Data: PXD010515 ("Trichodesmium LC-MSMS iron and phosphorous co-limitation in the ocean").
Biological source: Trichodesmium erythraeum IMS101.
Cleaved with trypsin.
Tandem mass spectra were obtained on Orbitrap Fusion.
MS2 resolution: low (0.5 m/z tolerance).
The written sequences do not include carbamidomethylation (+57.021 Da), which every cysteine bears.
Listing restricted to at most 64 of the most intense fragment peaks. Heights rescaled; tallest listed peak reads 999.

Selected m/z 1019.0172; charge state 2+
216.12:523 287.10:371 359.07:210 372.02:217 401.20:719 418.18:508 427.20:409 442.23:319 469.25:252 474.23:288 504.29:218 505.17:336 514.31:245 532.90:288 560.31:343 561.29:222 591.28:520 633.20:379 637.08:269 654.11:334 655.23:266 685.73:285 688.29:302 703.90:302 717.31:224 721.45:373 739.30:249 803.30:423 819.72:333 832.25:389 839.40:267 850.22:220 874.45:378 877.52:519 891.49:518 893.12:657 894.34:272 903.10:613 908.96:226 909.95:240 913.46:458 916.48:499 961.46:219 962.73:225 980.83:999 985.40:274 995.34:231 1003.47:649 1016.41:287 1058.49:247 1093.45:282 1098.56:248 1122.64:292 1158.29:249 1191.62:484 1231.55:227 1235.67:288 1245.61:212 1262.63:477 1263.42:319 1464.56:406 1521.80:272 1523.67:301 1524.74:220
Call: ASQNLNFATQAVATTTPSSK
Reliability: 0.99
Mods: none
Chemical formula: C86H141N25O32
Calculated mass: 2036.0174 Da
Mass error: +1.2 ppm
Bonds covered: 9 of 19
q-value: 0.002
Taxon: Trichodesmium erythraeum
Termini: one end was not made by the enzyme
Assignments: 287.10 -> b3+, 401.20 -> b4+, 418.18 -> y4+, 514.31 -> b5+, 721.45 -> y7+, 891.49 -> y9+, 1058.49 -> b10-NH3+, 1191.62 -> y12+, 1245.61 -> b12+, 1262.63 -> y13+, 1523.67 -> y15+, 1524.74 -> y15+ iso1